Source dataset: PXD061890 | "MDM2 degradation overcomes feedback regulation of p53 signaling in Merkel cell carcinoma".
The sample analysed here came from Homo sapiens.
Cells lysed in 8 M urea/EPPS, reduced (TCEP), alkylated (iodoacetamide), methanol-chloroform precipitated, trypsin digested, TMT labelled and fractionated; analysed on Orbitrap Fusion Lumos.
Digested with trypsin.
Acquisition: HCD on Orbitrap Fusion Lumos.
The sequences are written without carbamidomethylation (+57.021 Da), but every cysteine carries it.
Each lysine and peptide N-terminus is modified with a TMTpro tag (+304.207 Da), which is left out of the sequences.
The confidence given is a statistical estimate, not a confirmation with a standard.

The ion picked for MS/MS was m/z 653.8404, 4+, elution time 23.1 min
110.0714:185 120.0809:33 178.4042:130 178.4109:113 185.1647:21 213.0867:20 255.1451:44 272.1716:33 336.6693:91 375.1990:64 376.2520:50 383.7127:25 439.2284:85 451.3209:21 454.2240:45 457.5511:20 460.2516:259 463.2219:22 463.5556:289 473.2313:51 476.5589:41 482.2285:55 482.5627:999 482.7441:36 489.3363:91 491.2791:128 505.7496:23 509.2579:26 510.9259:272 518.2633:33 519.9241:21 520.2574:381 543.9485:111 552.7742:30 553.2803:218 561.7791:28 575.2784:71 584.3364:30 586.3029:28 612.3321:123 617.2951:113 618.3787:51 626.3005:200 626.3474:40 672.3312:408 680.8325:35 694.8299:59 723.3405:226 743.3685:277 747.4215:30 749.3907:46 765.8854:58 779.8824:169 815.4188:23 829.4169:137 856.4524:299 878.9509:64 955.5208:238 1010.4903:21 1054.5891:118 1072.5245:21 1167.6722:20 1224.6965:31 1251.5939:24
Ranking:
  SGYHQSASEHGLVVIAPDTSPR	confident, 99%
Chemical formula: C107[13C]7H179N31[15N]2O37 | Calculated monoisotopic mass: 2611.3315 Da | Backbone bonds with an ion: 17 of 21 | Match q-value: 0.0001 | Taxon: Homo sapiens | Observed mass: 2611.332 Da
Fragment annotation:
m/z 482.5627: b(11)+++
m/z 672.3312: y(6)
m/z 520.2574: b(12)+++
m/z 856.4524: y(8)
m/z 463.5556: b(10)+++
m/z 743.3685: y(7)
m/z 460.2516: y(4)
m/z 955.5208: y(9)
m/z 723.3405: b(11)++
m/z 553.2803: b(13)+++
m/z 626.3005: b(9)++
m/z 110.0714: H immonium
m/z 779.8824: b(12)++
m/z 829.4169: b(13)++
m/z 612.3321: b(3)
m/z 1054.5891: y(10)
m/z 617.2951: b(9)-H2O++
m/z 336.6693: y(6)++
m/z 439.2284: b(5)++
m/z 575.2784: y(5)
m/z 878.9509: b(14)++
m/z 375.1990: b(4)++
m/z 694.8299: b(10)++
m/z 749.3907: b(4)
m/z 255.1451: y(2)-NH3
m/z 482.7441: b(6)++
m/z 518.2633: b(7)++
m/z 272.1716: y(2)
m/z 1224.6965: y(12)
m/z 584.3364: y(11)++
m/z 552.7742: b(8)-H2O++
m/z 561.7791: b(8)++
m/z 586.3029: b(14)+++
m/z 509.2579: b(7)-H2O++
m/z 1251.5939: b(9)
m/z 1167.6722: y(11)
m/z 213.0867: internal-PD